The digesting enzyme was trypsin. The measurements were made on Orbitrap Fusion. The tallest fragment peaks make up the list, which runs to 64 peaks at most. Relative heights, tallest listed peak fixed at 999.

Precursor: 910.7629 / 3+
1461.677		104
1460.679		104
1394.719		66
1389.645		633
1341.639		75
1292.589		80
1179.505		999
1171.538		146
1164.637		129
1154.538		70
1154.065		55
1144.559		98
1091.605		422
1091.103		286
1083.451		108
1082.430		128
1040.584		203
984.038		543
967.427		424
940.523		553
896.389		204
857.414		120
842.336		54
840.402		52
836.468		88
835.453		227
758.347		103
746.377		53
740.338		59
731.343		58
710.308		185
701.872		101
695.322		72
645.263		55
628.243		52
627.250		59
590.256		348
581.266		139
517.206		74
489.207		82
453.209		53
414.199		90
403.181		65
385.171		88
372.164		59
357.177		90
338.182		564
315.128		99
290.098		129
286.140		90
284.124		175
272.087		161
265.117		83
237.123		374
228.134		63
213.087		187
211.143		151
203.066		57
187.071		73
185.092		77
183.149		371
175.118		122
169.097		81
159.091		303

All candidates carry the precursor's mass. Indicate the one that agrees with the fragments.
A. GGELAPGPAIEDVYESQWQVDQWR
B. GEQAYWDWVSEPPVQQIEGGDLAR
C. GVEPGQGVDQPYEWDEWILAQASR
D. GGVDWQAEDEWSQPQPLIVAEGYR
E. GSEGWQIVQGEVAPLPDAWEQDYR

Selected: E, GSEGWQIVQGEVAPLPDAWEQDYR. Matched b and y fragment ions: 2 for A, 3 for B, 2 for C, 2 for D and 19 for E.

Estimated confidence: secure
Annotated peaks: y1 at 175.118, y2 at 338.182, y3 at 453.209, y4 at 581.266, y5 at 710.308, y6 at 896.389, y7 at 967.427, y9 at 1179.505, y9++ at 590.256, y10 at 1292.589, y11 at 1389.645, y11++ at 695.322, y12 at 1460.679, b5 at 517.206, b6 at 645.263, b7 at 758.347, b8 at 857.414, b11 at 1171.538, b13 at 1341.639, b6-H2O at 627.250, b7-H2O at 740.338, a5 at 489.207, internal-AP at 169.097, internal-PL-CO at 183.149, internal-PD-CO at 185.092, internal-EG at 187.071, internal-PL at 211.143, internal-PD at 213.087, internal-VQ at 228.134, internal-PDA at 284.124, internal-GEV at 286.140, internal-QGE at 315.128, internal-GEVA at 357.177, internal-GWQ at 372.164, internal-VQGE at 414.199, W immonium at 159.091, y12 iso1 at 1461.677